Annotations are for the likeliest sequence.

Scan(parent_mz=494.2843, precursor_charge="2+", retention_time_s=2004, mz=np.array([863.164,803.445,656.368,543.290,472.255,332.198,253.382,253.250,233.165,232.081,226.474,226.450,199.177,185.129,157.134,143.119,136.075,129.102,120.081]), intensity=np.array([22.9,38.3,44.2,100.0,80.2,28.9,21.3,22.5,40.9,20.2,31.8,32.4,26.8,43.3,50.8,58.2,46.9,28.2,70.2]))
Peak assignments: 472.26 = y4+; 543.29 = y5+ +A; 656.37 = y6+ +L; 803.45 = y7+ +F; 185.13 = b2+ +AL; 332.20 = b3+ +F; 157.13 = a2+; 120.08 = imm(F)
Suggested sequence: ALFLAPAER (confidence 99%)
PTMs: none
Theoretical neutral mass: 986.5549 Da
Precursor error: -0.9 ppm
Matched intensity: 56%
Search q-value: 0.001
Order not fixed by the main ion series: A1-L2, P6-R9

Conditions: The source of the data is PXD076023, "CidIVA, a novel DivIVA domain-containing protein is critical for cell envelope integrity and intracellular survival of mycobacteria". The study examines the function of DivIVA-domain proteins of Mycobacterium smegmatis, here the interaction partners of Msm5083 in lipid biogenesis. Anti-FLAG immunoprecipitates from a strain expressing 3XFLAG-tagged Msm5083 and from a control strain carrying the empty 3XFLAG vector, both grown 12 h, were compared in four biological replicates each. Sample conditions: organism: Mycobacterium smegmatis; material: cell lysate immunoprecipitate; treatment: anti-FLAG pull-down; time: 12 h growth. Peptides were produced with trypsin as the protease. Instrument: orbitrap (fragmentation by HCD).